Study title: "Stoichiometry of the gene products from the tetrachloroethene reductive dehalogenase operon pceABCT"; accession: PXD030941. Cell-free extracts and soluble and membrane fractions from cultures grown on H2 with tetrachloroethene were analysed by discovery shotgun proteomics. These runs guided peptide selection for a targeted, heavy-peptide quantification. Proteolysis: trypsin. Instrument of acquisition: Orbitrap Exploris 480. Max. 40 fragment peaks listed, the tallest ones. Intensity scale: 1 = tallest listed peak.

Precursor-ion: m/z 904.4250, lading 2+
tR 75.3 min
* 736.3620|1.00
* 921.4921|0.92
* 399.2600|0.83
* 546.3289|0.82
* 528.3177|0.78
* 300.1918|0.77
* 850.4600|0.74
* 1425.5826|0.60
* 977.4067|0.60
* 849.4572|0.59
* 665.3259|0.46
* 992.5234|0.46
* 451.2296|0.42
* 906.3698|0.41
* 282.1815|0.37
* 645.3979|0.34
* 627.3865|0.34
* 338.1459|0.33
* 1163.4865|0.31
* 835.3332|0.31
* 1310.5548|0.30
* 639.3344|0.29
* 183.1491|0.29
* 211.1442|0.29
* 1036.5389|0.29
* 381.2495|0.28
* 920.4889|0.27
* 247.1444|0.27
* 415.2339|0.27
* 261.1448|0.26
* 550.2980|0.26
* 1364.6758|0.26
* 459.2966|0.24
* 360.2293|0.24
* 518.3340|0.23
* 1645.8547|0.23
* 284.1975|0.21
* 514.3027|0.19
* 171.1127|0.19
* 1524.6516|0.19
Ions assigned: b_2 (171.1127) | b_3 (284.1975) | y_6 (835.3332) | y_7 (906.3698) | y_8 (977.4067) | y_9 (1163.4865) | y_10 (1310.5548) | y_11 (1425.5826) | y_12 (1524.6516)
Leading candidate: AVLVDFWAAWC[Carbamidomethyl]GPC[Carbamidomethyl]R
Est. probability: 0.99
Chemical formula: C83H118N22O20S2 | Precursor mass error: +1.1 ppm | Intensity explained: 19% | Bond coverage: 8 of 14 | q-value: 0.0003 | Residues whose order the peaks leave open: A1-V2, W10-R15